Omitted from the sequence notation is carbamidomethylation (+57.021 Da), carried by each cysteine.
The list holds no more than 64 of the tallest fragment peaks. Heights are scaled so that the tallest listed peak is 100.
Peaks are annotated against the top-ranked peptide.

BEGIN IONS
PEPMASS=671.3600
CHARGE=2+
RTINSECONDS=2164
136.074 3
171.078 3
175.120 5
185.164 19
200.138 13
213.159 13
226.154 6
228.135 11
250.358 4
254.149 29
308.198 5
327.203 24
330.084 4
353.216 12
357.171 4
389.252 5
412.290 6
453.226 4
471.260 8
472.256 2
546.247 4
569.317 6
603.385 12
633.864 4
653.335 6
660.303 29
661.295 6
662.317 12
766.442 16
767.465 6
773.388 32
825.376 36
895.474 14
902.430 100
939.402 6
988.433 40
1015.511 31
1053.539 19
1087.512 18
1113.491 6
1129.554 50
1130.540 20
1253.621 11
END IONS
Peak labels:
  175.120 y1 +R
  660.303 y5
  773.388 y6 +I
  902.430 y7 +E
  1015.511 y8 +I
  1129.554 y9 +N
  213.159 b2 +VL
  327.203 b3 +N
  185.164 a2
  200.138 internal-LN-28
  228.135 internal-LN
Possible sequences:
- VLNIEINNEQR | 99%
PTMs: none
Molecular formula: C56H96N18O20
Calculated mass: 1340.7048 Da
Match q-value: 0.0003
From protein: Transport and Golgi organization protein 11 (Tango11, Q961C9)
Location: 241-251
Precursor neutral mass: 1340.705 Da
Residues whose order the peaks leave open: V1-L2, N7-Q10

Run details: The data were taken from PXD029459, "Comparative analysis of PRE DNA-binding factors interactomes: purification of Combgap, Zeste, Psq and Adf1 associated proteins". The sample originates from Drosophila melanogaster. Experimental condition: strain: S2 cells; material: nuclear extract; extract: immunoprecipitation eluate. Proteins were digested with trypsin. These spectra were measured on Orbitrap Fusion Lumos.